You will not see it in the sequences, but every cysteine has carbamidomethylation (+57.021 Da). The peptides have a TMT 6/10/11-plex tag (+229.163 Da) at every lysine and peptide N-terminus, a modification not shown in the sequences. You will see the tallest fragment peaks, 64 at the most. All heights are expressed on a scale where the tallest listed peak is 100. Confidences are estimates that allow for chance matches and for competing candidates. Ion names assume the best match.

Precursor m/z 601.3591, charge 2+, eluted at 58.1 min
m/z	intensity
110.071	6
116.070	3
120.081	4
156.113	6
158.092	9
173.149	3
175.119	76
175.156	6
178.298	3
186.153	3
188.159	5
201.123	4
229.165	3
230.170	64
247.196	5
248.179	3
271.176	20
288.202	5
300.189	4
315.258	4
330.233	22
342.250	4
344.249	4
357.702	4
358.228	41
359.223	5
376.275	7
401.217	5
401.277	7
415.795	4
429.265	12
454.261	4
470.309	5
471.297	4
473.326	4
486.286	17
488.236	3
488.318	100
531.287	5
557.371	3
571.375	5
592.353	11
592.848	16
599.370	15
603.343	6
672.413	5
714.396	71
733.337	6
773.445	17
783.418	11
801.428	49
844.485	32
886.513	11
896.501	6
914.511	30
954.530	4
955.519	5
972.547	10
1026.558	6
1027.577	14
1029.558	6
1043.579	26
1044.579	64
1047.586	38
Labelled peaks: 158.092 -> y1-NH3; 175.119 -> y1; 201.123 -> int(SL); 230.170 -> cleaved tag; 271.176 -> y2-NH3; 288.202 -> y2; 330.233 -> a1; 358.228 -> b1; 429.265 -> b2; 470.309 -> y4-H2O; 486.286 -> b3; 488.318 -> y4; 571.375 -> a4; 592.353 -> parent-H2O++; 592.848 -> parent-NH3++; 599.370 -> b4; 603.343 -> y5; 714.396 -> b5; 773.445 -> y7; 783.418 -> b6-H2O; 801.428 -> b6; 844.485 -> y8; 886.513 -> a7; 896.501 -> b7-H2O; 914.511 -> b7
Candidate peptides:
1) QAGIDSLLR: firm, 99%
Mods: only the fixed ones
Molecular formula: C49[13C]4H93N14[15N]O16
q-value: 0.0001
Residues whose order the peaks leave open: none

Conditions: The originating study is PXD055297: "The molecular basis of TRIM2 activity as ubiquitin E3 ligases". The study's record names Homo sapiens and Mus musculus. Sample details: method: TMT isobaric labelling, high pH reversed-phase fractionation, nanoLC-MS/MS DDA; fraction: fraction 11. Proteins were proteolysed with trypsin. Fragment ions were generated by HCD.